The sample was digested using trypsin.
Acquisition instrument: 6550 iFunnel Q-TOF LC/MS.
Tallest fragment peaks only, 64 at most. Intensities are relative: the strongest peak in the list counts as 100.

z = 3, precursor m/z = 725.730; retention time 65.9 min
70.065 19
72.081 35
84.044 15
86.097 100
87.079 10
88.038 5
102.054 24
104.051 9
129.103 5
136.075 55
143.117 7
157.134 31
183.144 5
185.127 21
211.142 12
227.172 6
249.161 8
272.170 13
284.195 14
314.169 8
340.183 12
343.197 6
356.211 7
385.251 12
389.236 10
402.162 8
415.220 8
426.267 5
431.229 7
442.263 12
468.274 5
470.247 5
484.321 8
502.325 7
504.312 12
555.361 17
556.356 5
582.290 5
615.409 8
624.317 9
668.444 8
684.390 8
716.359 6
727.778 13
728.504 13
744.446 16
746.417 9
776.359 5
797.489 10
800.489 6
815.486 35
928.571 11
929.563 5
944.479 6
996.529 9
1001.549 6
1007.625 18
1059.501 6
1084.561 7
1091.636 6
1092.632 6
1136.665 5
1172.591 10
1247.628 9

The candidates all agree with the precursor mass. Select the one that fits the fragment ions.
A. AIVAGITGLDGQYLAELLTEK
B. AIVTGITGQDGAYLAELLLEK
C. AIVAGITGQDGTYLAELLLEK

Answer: B, AIVTGITGQDGAYLAELLLEK.

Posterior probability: 0.99
Fragment annotation: 389.236 -> y3, 502.325 -> y4, 615.409 -> y5, 744.446 -> y6, 815.486 -> y7, 928.571 -> y8, 1091.636 -> y9, 185.127 -> b2, 284.195 -> b3, 385.251 -> b4, 442.263 -> b5, 555.361 -> b6, 1084.561 -> b12, 1247.628 -> b13, 129.103 -> y1-H2O, 484.321 -> y4-H2O, 797.489 -> y7-H2O, 157.134 -> a2, 314.169 -> internal-LAE, 402.162 -> internal-TGQD, 72.081 -> imm V, 84.044 -> imm E-H2O, 86.097 -> imm L/I, 88.038 -> imm D, 102.054 -> imm E, 136.075 -> imm Y, 1092.632 -> y9 M+1